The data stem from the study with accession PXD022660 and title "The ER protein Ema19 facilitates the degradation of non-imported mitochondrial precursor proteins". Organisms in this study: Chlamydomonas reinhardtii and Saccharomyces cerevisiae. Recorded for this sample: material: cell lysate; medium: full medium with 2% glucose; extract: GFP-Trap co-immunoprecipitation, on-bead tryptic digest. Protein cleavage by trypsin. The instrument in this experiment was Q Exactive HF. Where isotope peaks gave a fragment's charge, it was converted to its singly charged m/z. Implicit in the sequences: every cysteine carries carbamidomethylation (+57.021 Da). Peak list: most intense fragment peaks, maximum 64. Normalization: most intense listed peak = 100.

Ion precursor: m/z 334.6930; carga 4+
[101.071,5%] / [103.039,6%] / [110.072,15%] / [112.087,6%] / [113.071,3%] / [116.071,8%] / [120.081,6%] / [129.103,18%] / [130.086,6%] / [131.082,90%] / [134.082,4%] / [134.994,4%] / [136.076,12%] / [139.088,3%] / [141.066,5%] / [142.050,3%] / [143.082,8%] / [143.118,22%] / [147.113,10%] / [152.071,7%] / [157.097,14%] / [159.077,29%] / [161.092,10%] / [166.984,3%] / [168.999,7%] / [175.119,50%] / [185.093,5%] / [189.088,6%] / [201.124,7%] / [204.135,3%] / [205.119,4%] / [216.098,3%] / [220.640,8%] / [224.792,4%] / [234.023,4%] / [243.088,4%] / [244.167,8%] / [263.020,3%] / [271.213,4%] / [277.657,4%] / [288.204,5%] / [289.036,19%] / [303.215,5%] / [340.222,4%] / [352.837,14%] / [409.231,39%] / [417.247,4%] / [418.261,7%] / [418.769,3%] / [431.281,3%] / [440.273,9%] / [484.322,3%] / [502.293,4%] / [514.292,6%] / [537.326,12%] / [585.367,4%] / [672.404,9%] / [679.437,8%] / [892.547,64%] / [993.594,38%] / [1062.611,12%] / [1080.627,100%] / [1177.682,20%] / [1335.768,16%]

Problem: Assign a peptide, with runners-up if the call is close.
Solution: SAPSTGGVK(me)KPHR (0.85)

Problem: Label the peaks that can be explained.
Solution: y(1) 175.119 | y(3) 409.231 | y(3)++ 205.119 | y(4) 537.326 | y(5) 679.437 | y(5)++ 340.222 | y(8) 892.547 | y(9) 993.594 | y(10) 1080.627 | y(11) 1177.682 | b(2) 159.077 | y(10)-H2O 1062.611 | b(2)-H2O 141.066 | a(2) 131.082 | internal GV-CO 129.103 | internal GV 157.097 | internal ST-CO 161.092 | internal PS 185.093 | internal ST 189.088 | internal TGG 216.098 | internal K(me)K 271.213 | H immonium 110.072 | R-NH3 immonium 112.087

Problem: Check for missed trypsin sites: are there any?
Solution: No, none.

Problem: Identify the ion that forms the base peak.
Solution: The peak at m/z 1080.627 is the ion y(10), which here means the last 10 residues (STGGVKKPHR), charge 1+.

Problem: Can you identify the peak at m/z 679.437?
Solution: The ion observed at m/z 679.437 is y(5). It represents the last 5 residues (KKPHR), charge 1+.

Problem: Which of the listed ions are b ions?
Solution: b2.